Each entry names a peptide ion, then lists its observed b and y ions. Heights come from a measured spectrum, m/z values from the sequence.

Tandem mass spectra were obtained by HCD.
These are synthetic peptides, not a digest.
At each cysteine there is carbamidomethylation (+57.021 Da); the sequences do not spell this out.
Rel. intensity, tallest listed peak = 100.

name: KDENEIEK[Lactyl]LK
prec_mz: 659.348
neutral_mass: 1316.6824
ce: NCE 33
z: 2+
mz_array: [1189.595,147.113,260.197,589.356,1074.568,460.313,1058.500,702.440,945.525,858.384,1171.584,831.482,616.257,244.129,373.172,729.341]
intensity_array: [100,78,58,45,45,44,39,38,34,28,24,21,20,20,19,16]
annotation: ["y_9","y_1","y_2","y_4","y_8","y_3","b_8","y_5","y_7","b_7","b_9","y_6","b_5","b_2","b_3","b_6"]

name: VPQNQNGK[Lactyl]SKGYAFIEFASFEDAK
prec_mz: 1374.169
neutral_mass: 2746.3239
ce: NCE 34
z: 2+
mz_array: [1374.658,696.320,767.357,609.288,914.425,218.150,462.219,333.177,1043.468]
intensity_array: [100,36,27,20,19,15,13,12,9]
annotation: ["y_12","y_6","y_7","y_5","y_8","y_2","y_4","y_3","y_9"]

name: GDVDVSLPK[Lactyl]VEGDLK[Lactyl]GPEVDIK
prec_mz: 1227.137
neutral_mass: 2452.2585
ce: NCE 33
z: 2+
mz_array: [1767.938,757.409,387.151,1371.700,1070.609,1242.658,884.472,1470.769,957.525,700.388,260.197,486.219,375.224,272.124,573.251,147.113,1968.054,686.336,1185.636,474.292,1670.885,1881.021,173.056]
intensity_array: [100,92,55,48,40,38,34,32,31,30,28,27,25,22,18,16,12,9,9,9,8,6,6]
annotation: ["y_15","y_7","b_4","y_12","y_9","y_11","y_15++","y_13","y_8","y_6","y_2","b_5","y_3","b_3","b_6","y_1","y_17","b_7","y_10","y_4","y_14","y_16","b_2"]

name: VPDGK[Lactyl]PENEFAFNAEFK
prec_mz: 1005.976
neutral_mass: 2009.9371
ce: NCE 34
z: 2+
mz_array: [1442.659,294.181,755.372,569.293,147.113,826.409,608.304,369.177,494.261,1216.563,1038.474,973.478,312.155,197.128,1256.579,956.442,423.224,1102.520,1345.606,795.388]
intensity_array: [100,38,35,33,29,27,23,22,17,15,15,14,13,12,9,9,9,8,8,7]
annotation: ["y_12","y_2","y_6","b_5","y_1","y_7","y_5","b_4","y_4","y_10","b_9","y_8","b_3","b_2","b_11","y_16++","y_3","y_9","y_11","b_7"]

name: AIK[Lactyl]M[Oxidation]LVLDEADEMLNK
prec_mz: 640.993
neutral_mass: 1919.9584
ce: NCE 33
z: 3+
mz_array: [645.364,532.280,820.387,261.156,749.350,744.432,1064.456,385.245,1177.541,374.240,505.280,634.323,949.430,266.644,147.113,857.516,372.720,185.128,972.543]
intensity_array: [100,84,66,64,60,56,55,47,46,35,34,32,25,19,17,14,12,11,7]
annotation: ["b_5","b_4","y_7","y_2","y_6","b_6","y_9","b_3","y_10","y_3","y_4","y_5","y_8","b_4++","y_1","b_7","b_6++","b_2","b_8"]

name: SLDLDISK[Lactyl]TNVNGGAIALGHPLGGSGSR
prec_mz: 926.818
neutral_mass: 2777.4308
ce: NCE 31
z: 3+
mz_array: [924.465,316.150,730.384,201.123,544.261,175.119,1108.586,520.247,1037.549,429.234,657.345,1406.750,703.879,463.226,519.278,406.204,867.443,867.456,611.339,1159.584,633.331,1045.541,1289.665,554.797,744.377,646.857,319.172,462.736,1349.728,1302.667,1258.652,1061.554,1221.670,1292.707]
intensity_array: [100,94,67,56,50,45,31,30,20,19,17,11,9,8,7,7,6,6,6,5,5,5,4,4,4,4,3,3,3,2,1,1,1,1]
annotation: ["y_10","b_3","y_8","b_2","b_5","y_1","y_12","y_6","y_11","b_4","b_6","y_16","y_16++","y_5","y_11++","y_4","y_9","y_19++","y_13++","b_10","y_7","b_9","y_26++","y_12++","b_7","y_14++","y_3","y_10++","y_15","b_27++","b_11","y_22++","y_13","y_14"]

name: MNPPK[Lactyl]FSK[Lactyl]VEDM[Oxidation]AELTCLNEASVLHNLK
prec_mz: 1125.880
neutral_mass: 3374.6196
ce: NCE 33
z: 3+
mz_array: [511.299,624.383,147.113,1124.606,881.520,246.091,810.483,374.240,1010.563,1173.597,1237.690,260.197]
intensity_array: [100,81,77,69,65,61,47,44,41,34,32,19]
annotation: ["y_4","y_5","y_1","y_10","y_8","b_2","y_7","y_3","y_9","b_9","y_11","y_2"]

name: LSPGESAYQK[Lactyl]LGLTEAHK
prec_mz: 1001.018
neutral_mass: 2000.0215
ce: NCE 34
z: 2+
mz_array: [755.405,868.489,900.960,1068.605,1359.727,284.172,1517.785,1517.796,355.209,1430.764,1196.663,585.299,484.240,484.251,147.113,698.383,933.431,201.123]
intensity_array: [100,83,76,65,57,51,43,43,35,34,31,26,20,20,16,14,12,8]
annotation: ["y_7","y_8","y_16++","y_9","y_11","y_2","b_14","y_13","y_3","y_12","y_10","y_5","b_5","y_4","y_1","y_6","b_9","b_2"]

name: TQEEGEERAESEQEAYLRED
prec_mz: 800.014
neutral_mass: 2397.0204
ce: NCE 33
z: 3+
mz_array: [1084.964,1020.443,955.922,230.114,766.373,895.416,862.890,695.336,1023.474,359.156,532.273,1239.549,419.188,798.368,927.411,1439.629,1368.591,1246.518,1375.561,1159.486,1152.517,480.207,488.199]
intensity_array: [100,38,37,33,20,17,13,10,10,7,6,6,6,5,4,3,3,3,2,2,2,2,1]
annotation: ["y_18++","y_17++","y_16++","b_2","y_6","y_7","y_14++","y_5","y_8","b_3","y_4","y_10","y_3","y_13++","y_15++","y_12","y_11","b_11","b_12","b_10","y_9","b_8++","b_4"]

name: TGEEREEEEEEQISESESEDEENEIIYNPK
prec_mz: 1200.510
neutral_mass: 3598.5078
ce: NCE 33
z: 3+
mz_array: [244.166,634.356,521.272,1089.433,1347.518,358.208,1475.577,1588.661,1218.476,960.391,1363.638,674.263,738.292,990.525,1804.736,1579.712,831.348,609.741]
intensity_array: [100,93,71,63,59,54,52,44,41,38,38,29,24,23,23,22,22,20]
annotation: ["y_2","y_5","y_4","b_9","b_11","y_3","b_12","b_13","b_10","b_8","y_11","b_11++","b_12++","y_8","b_15","y_13","b_7","b_10++"]

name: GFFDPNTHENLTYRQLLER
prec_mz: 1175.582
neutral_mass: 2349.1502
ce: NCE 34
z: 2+
mz_array: [175.119,530.330,658.388,304.162,417.246,467.193,916.395]
intensity_array: [100,37,26,24,20,17,13]
annotation: ["y_1","y_4","y_5","y_2","y_3","b_4","b_8"]

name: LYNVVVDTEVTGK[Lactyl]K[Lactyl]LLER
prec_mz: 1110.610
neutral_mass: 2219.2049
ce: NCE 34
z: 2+
mz_array: [391.198,1631.885,1532.817,1088.631,490.266,1417.790,1730.953,987.583,277.155,175.119,1187.699,1316.742,589.334,530.330,304.162,730.446,417.246,930.562]
intensity_array: [100,73,68,46,46,45,44,36,33,32,32,22,18,15,14,14,12,10]
annotation: ["b_3","y_13","y_12","y_8","b_4","y_11","y_14","y_7","b_2","y_1","y_9","y_10","b_5","y_4","y_2","y_5","y_3","y_6"]

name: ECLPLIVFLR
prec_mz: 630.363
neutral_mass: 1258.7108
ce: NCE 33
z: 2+
mz_array: [857.561,290.081,647.424,534.340,970.645,760.508,175.119,435.271,429.284,288.203,403.165,500.217,485.826]
intensity_array: [100,30,19,17,16,10,8,8,7,5,3,1,1]
annotation: ["y_7","b_2","y_5","y_4","y_8","y_6","y_1","y_3","y_7++","y_2","b_3","b_4","y_8++"]